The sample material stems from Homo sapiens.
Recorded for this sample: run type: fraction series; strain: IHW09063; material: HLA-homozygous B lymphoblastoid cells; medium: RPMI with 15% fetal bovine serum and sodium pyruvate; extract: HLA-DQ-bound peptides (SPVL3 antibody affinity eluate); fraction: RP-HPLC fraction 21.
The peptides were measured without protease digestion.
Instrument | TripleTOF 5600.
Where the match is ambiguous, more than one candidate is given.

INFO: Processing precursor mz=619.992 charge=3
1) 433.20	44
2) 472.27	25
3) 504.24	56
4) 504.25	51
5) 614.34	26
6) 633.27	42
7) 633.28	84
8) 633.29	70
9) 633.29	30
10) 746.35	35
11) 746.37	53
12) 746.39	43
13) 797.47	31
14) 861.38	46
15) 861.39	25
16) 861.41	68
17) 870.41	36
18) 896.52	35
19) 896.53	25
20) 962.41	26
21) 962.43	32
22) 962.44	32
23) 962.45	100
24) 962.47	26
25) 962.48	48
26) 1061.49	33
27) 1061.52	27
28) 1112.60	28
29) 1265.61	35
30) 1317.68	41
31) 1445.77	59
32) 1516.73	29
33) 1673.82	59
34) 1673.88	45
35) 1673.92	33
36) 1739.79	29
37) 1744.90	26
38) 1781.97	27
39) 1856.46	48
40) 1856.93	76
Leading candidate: LADLQKQVTDLEAERE (very high)
Elemental formula: C78H132N22O30
Share of listed intensity explained: 40%
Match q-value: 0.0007
Protein match: TNFAIP3-interacting protein 1 (TNIP1, Q15025)
Protein positions: 342-357
Peak labels: 433.20: y3 +ERE; 504.24: y4 +A; 633.29: y5 +E; 746.37: y6 +L; 861.39: y7 +D; 962.45: y8 +T; 1061.52: y9 +V; 1317.68: y11 +KQ; 1445.77: y12 +Q; 1673.82: y14 +DL; 1744.90: y15 +A; 797.47: b7; 896.52: b8 +V; 1112.60: b10 +TD; 614.34: parent-NH3³⁺